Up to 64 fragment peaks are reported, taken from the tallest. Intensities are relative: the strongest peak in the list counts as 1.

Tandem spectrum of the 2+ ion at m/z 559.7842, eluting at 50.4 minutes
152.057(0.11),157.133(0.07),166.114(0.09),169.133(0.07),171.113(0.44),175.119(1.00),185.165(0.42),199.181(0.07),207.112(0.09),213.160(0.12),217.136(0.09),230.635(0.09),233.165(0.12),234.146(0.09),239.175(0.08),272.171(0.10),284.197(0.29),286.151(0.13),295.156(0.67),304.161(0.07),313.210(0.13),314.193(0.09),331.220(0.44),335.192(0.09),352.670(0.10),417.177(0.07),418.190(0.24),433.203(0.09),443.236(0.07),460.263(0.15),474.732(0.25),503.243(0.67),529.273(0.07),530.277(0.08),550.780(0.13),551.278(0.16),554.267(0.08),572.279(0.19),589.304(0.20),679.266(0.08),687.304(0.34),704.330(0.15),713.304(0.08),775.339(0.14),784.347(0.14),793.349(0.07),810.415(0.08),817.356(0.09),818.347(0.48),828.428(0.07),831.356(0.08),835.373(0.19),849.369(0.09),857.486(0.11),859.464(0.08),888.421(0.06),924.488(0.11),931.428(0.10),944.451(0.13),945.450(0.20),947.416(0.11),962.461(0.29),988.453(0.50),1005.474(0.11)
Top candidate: IGIMDEERR
Match probability: 99%
Lower-ranked matches: none in contention
Modified residues: none | Error: -1.0 ppm | Bond coverage: 8 of 8 | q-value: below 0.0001 | Taxon: Ruegeria pomeroyi | Residues whose order the peaks leave open: none
Labelled peaks:
b2: 171.113
y1: 175.119
b3: 284.197
y4-18^2: 286.151
y4^2: 295.156
y2-18: 313.210
y2-17: 314.193
y2: 331.220
y5^2: 352.670
internal GIMD: 417.177
y6^2: 418.190
y3-17: 443.236
y3: 460.263
y7^2: 474.732
y8^2: 503.243
prec-18^2: 550.780
prec-18^2 M+1: 551.278
y4-17: 572.279
y4: 589.304
y5-17: 687.304
y5: 704.330
y6-18: 817.356
y6-17: 818.347
y6: 835.373
y7-17: 931.428
b8: 944.451
y8-17: 988.453
y8: 1005.474

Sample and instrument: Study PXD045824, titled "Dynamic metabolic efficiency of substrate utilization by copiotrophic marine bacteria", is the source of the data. The study covers Alteromonas macleodii and Ruegeria pomeroyi DSS-3. The sample: strain: DSS-3; material: cells; medium: glucose + acetate. The proteins had been digested by trypsin. Source instrument: Orbitrap Fusion.